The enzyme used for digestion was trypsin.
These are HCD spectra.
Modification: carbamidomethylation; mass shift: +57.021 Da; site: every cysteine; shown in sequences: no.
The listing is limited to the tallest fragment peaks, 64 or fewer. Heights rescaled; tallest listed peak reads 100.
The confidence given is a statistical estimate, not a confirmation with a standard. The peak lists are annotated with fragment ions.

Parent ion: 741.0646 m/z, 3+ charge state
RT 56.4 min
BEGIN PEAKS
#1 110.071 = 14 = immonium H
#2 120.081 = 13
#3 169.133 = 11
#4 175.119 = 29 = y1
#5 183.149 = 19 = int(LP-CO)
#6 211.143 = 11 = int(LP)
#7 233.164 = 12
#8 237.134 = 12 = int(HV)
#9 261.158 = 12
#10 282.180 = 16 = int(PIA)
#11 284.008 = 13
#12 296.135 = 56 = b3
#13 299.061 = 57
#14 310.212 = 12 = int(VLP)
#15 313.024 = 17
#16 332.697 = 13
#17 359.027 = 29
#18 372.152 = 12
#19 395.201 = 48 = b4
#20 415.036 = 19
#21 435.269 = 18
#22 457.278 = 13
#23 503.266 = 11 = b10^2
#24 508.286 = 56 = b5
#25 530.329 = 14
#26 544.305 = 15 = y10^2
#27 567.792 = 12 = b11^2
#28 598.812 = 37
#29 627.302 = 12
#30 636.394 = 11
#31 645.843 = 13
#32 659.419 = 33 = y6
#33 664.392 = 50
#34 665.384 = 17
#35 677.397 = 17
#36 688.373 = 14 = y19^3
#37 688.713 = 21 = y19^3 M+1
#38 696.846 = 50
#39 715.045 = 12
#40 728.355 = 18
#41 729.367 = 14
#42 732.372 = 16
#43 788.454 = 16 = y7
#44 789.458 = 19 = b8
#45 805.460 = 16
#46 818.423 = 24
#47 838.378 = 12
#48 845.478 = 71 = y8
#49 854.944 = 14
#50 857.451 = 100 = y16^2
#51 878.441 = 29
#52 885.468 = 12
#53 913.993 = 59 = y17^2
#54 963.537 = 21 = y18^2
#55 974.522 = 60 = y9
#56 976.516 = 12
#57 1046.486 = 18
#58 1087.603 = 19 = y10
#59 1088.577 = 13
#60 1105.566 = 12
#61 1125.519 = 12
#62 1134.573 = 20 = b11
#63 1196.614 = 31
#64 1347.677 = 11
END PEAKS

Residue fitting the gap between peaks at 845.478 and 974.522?
Peak-to-peak difference 129.044; matches glutamate (E), residue mass 129.043.

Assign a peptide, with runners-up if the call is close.
GTHVLPIASEELEGEGSVLKR
Certainty: 99%
Also possible: none in contention